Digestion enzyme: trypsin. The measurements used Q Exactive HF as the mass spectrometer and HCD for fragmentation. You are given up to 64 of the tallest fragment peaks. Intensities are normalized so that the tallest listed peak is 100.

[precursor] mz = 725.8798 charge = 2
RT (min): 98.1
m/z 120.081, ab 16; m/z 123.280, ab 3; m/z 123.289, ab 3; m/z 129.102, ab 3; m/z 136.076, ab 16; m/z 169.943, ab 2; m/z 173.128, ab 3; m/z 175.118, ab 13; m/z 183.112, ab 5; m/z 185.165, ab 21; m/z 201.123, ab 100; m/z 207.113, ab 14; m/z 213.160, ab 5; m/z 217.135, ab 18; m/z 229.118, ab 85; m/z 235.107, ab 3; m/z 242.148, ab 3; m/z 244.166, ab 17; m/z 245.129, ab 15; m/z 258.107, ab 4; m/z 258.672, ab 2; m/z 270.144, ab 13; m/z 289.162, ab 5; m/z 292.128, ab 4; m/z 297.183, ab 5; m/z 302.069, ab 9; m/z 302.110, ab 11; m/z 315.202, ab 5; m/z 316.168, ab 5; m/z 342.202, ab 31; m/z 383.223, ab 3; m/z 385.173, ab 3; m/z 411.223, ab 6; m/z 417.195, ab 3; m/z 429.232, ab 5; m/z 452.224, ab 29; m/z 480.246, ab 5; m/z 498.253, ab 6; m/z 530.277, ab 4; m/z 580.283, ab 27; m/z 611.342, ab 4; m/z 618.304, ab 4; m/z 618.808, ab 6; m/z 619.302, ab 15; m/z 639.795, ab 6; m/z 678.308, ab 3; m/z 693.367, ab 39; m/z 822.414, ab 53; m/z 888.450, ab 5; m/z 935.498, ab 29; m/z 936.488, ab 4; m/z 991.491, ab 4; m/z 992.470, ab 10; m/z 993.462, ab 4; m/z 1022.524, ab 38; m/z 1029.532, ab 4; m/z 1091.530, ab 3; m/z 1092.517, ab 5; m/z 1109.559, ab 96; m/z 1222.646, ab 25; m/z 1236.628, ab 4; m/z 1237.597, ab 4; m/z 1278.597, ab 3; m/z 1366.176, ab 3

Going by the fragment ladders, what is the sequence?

The neutral mass calculated from the precursor m/z 725.8798 and charge 2+ is 1449.745 Da.

y ladder from the C-terminus, baseline water + proton = 19.018:
y1 175.118: +156.100 = R
y2 289.162: +114.044 = N
y3 452.224: +163.062 = Y
y4 580.283: +128.059 = Q
y5 693.367: +113.084 = L/I
y6 822.414: +129.047 = E
y7 935.498: +113.084 = L/I
y8 1022.524: +87.026 = S
y9 1109.559: +87.035 = S
y10 1222.646: +113.087 = L/I
From the last y ion up to MH+: 228.11 = a gap (could be D + L/I, or E + V, or M + P, in either order)

b ladder (N-terminus first), start = proton (1.007):
b2 229.118: +228.111 = a gap (could be D + L/I, or E + V, or M + P, in either order)
b3 342.202: +113.084 = L/I
b4 429.232: +87.030 = S

Putting the steps together: <gap 228.111>LSSLELQYNR. This is not a full sequence. L is written for L/I.

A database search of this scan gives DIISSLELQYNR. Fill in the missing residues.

DI accounts for the 228.111 gap (calc. 228.111).
Peptide mass: 1449.746 Da (calculated).

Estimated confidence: 99%
Identified fragments: 136.076 immonium Y | 175.118 y1 | 201.123 a2 | 229.118 b2 | 242.148 LQ internal | 289.162 y2 | 292.128 QY internal | 342.202 b3 | 411.223 b4-18 | 417.195 SSLE internal | 429.232 b4 | 452.224 y3 | 498.253 b5-18 | 580.283 y4 | 611.342 b6-18 | 693.367 y5 | 822.414 y6 | 935.498 y7 | 1022.524 y8 | 1092.517 y9-17 | 1109.559 y9 | 1222.646 y10